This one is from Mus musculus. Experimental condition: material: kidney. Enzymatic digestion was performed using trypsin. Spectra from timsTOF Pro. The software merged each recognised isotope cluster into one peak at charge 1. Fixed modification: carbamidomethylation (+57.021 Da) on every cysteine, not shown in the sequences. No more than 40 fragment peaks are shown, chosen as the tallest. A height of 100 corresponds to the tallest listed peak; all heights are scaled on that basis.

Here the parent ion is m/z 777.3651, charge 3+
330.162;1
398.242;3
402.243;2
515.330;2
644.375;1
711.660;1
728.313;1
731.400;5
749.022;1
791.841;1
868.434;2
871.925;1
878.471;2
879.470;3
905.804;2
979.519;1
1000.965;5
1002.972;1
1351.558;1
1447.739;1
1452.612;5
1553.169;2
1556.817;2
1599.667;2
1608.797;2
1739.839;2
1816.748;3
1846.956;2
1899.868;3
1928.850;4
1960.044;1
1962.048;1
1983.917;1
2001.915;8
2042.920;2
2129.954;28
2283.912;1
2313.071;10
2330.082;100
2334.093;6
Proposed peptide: SLETCMYDHK[hydroxyisobutyryl]TFSEILNR (likely)
Neutral mass: 2329.073 Da
Peaks accounted for:
| m/z | ion |
|---|---|
| 330.162 | b3 |
| 402.243 | y3 |
| 515.330 | y4 |
| 644.375 | y5 |
| 731.400 | y6 |
| 791.841 | b12-NH3^2 |
| 878.471 | y7 |
| 979.519 | y8 |
| 1000.965 | y15^2 |
| 1351.558 | b10 |
| 1452.612 | b11 |
| 1599.667 | b12 |
| 1608.797 | y12 |
| 1739.839 | y13 |
| 1899.868 | y14 |
| 1928.850 | b15 |
| 1983.917 | y15-NH3 |
| 2129.954 | y16 |
| 2330.082 | precursor |